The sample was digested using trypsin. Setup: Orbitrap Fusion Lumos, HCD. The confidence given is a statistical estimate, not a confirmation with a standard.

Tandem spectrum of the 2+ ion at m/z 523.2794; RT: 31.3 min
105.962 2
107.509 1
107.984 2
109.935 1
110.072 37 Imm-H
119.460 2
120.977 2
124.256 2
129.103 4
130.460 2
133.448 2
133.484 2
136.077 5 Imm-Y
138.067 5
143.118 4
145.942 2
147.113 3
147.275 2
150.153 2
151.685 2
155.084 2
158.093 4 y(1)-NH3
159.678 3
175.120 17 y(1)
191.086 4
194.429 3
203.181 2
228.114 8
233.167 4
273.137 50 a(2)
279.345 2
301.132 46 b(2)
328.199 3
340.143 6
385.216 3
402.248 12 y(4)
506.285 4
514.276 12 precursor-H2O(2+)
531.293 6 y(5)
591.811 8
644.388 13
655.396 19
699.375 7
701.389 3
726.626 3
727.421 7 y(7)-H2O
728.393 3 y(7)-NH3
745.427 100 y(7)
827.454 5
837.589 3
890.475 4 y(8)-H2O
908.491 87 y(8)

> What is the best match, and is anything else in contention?
1) HYTLEAGVR	99%